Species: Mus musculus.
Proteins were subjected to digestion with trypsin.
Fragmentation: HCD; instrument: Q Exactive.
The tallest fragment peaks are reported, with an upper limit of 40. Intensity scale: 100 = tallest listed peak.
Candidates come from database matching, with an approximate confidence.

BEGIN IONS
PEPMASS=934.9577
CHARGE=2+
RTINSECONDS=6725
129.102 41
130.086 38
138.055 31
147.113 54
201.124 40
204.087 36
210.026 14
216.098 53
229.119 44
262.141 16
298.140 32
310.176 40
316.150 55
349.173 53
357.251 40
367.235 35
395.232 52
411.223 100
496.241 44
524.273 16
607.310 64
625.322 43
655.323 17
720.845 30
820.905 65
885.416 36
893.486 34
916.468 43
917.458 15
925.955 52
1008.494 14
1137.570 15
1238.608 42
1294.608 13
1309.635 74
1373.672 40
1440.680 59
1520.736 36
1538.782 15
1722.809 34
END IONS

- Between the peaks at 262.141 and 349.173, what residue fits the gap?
  Gap of 87.032 observed, consistent with residue mass 87.032 for serine (S).

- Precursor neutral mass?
  It comes to 1867.901 Da, via (m/z − 1.00728) × 2.

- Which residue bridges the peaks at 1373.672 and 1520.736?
  Gap: 147.064 | Match: phenylalanine (F) | Residue mass: 147.068

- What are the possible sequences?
  VESIMATEDRQLFSDK
Confidence: firm, 99%

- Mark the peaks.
  147.113 = y1, 262.141 = y2, 349.173 = y3, 496.241 = y4, 893.486 = y7, 1238.608 = y10, 1309.635 = y11, 655.323 = y11^2+, 1440.680 = y12, 720.845 = y12^2+, 820.905 = y14^2+, 885.416 = y15^2+, 229.119 = b2, 316.150 = b3, 1373.672 = b12, 1520.736 = b13, 1722.809 = b15, 129.102 = y1-18, 130.086 = y1-17, 298.140 = b3-18, 411.223 = b4-18, 201.124 = a2, 925.955 = precursor-18^2+